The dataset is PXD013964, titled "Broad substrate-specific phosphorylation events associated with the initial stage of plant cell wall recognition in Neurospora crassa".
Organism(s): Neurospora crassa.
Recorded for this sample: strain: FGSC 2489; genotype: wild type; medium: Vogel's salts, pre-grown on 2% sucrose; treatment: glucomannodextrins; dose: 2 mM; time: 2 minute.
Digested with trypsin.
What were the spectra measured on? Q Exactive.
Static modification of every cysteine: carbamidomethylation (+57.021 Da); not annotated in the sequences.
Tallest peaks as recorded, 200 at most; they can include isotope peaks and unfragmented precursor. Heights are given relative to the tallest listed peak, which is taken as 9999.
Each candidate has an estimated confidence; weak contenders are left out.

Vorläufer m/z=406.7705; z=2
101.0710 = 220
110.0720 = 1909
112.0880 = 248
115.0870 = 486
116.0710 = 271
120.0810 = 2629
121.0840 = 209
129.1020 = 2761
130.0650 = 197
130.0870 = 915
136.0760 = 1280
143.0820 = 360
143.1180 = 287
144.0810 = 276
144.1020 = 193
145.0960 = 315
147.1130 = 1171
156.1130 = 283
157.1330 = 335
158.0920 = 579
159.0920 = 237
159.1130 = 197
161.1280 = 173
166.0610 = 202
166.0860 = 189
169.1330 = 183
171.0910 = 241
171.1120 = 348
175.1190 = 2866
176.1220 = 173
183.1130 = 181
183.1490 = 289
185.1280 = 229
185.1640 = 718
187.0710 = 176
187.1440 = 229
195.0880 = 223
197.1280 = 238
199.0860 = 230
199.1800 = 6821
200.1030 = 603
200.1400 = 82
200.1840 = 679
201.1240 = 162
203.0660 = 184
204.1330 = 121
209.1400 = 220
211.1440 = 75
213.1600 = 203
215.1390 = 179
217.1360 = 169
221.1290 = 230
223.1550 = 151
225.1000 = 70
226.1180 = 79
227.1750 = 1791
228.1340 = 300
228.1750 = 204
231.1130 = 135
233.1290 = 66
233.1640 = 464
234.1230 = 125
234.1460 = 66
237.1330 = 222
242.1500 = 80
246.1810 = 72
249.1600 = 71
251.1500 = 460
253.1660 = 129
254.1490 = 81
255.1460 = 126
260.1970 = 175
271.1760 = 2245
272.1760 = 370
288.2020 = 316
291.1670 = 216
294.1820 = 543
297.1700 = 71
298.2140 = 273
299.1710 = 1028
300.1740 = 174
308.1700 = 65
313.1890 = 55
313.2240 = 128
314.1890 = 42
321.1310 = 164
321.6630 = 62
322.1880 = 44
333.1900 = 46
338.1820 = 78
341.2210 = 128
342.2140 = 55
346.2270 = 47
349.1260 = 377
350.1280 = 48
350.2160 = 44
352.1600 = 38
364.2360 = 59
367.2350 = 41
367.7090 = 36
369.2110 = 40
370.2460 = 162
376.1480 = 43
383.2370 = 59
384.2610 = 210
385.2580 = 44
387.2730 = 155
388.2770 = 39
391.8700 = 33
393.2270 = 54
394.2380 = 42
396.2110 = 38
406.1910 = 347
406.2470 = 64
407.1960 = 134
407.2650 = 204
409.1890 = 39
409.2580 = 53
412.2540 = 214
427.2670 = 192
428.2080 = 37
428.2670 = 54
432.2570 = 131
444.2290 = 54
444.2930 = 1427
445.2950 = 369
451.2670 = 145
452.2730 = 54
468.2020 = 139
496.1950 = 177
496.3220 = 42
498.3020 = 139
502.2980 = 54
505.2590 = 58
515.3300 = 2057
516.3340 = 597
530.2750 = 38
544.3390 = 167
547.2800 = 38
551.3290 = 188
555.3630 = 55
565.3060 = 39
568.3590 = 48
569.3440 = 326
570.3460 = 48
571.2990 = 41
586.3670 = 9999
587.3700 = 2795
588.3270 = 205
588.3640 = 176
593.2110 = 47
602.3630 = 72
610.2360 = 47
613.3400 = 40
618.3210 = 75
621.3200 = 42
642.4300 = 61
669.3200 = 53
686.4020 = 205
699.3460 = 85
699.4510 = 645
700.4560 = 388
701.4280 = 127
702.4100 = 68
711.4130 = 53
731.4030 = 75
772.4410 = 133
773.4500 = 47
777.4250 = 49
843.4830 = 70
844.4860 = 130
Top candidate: LIAAGVIR [99%]
Modified residues: none | Molecular formula: C37H69N11O9 | Calculated mass: 811.5280 Da | Backbone bonds with an ion: 7 of 7 | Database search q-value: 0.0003 | Protein: Heat shock protein STI1 (NCU00714, Q7SET2) | Protein positions: 568-575 | Observed mass: 811.526 Da
Annotated peaks: immonium R-NH3 = 112.0880 | internal-AA-CO = 115.0870 | internal-AA = 143.0820 | internal-IA-CO = 157.1330 | y1-NH3 = 158.0920 | y1 = 175.1190 | y1+i = 176.1220 | internal-IA = 185.1280 | internal-VI-CO = 185.1640 | a2 = 199.1800 | internal-AAG = 200.1030 | a2+i = 200.1840 | internal-VI = 213.1600 | b2 = 227.1750 | internal-AGV = 228.1340 | y2-NH3 = 271.1760 | y2 = 288.2020 | b3 = 298.2140 | internal-AAGV = 299.1710 | internal-AAGV+i = 300.1740 | internal-IAAG = 313.1890 | internal-AGVI = 341.2210 | y3-NH3 = 370.2460 | y3 = 387.2730 | y3+i = 388.2770 | y4-NH3 = 427.2670 | y4-NH3+i = 428.2670 | y4 = 444.2930 | y4+i = 445.2950 | y5-NH3 = 498.3020 | y5 = 515.3300 | y5+i = 516.3340 | y6-NH3 = 569.3440 | y6-NH3+i = 570.3460 | y6 = 586.3670 | y6+i = 587.3700 | y7 = 699.4510 | y7+i = 700.4560